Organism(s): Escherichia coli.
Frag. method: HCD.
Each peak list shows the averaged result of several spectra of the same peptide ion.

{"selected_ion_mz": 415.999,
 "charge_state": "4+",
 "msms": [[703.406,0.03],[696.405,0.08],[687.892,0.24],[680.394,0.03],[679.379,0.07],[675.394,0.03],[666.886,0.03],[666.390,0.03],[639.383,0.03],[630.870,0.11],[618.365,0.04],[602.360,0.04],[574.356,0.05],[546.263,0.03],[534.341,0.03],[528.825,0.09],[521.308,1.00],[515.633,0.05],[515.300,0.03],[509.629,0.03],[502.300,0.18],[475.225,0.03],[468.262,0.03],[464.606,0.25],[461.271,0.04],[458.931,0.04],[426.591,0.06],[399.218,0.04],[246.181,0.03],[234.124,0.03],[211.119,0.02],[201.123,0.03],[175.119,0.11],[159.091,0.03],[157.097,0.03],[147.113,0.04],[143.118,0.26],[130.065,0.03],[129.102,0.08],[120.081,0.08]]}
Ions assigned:
  175.12 y1 +R
  534.34 y4 +IVF
  639.38 y11^2
  426.59 y11^3
  696.41 y12^2 +N
  464.61 y12^3
  502.30 y13^3 +I
  521.31 y14^3 +G
  157.10 b2 +VG
  528.83 y9-NH3^2
  602.36 y10-NH3^2
  630.87 y11-NH3^2
  687.89 y12-NH3^2
  129.10 a2
  120.08 imm(F)
ID: VGINGFGRIGRIVFR
Estimated confidence: highly likely
Alternative assignments: n/a
Molecular formula: C76H125N25O17
Calculated mass: 1659.9685 Da
Bonds covered: 6 of 14
From protein: Glyceraldehyde-3-phosphate dehydrogenase A (gapA, P0A9B2)
Position in protein: 5-19
Protein's organism: Escherichia coli